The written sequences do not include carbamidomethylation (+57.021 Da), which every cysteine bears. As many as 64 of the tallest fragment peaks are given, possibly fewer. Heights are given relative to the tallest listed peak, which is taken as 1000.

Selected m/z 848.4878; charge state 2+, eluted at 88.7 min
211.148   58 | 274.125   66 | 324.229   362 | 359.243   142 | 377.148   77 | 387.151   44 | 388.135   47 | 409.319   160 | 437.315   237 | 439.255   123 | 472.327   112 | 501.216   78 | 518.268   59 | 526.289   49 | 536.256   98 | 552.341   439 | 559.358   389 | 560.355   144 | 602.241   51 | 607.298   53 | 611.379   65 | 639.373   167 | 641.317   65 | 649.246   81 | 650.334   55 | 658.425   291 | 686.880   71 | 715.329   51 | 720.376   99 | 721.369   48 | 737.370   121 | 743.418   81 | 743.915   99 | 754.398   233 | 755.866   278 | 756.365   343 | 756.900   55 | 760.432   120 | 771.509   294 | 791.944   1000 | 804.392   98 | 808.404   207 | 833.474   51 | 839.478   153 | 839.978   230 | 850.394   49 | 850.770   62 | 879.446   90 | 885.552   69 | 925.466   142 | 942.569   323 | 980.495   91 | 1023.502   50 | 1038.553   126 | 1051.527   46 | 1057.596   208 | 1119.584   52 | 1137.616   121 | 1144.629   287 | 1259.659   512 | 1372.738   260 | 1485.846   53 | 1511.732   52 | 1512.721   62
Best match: LPILDSDGNLVSLIAR
P(correct): 50%
Not ruled out: LPIIDSDGNLVSLIAR (50%)
Mass alone cannot separate the I and L versions.
Precursor neutral mass: 1694.961 Da
Annotated peaks, assuming the first:
211.148: b2
324.229: b3
359.243: y3
409.319: a4
437.315: b4
439.255: PILD internal
472.327: y4
526.289: PILDS internal
552.341: b5
559.358: y5
611.379: a6
639.373: b6
641.317: PILDSD internal
658.425: y6
686.880: y13++
743.418: y14++
743.915: y14++ 13C
754.398: b7
771.509: y7
791.944: y15++
839.478: precursor-H2O++
839.978: precursor-NH3++
885.552: y8
925.466: b9
942.569: y9
1038.553: b10
1057.596: y10
1137.616: b11
1144.629: y11
1259.659: y12
1372.738: y13
1485.846: y14

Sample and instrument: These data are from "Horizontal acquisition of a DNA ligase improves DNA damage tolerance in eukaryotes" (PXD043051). Origin (species): Adineta vaga. Recorded for this sample: material: whole animal soluble protein extract. Digestion was done with trypsin. Mass spectrometer used: timsTOF Pro.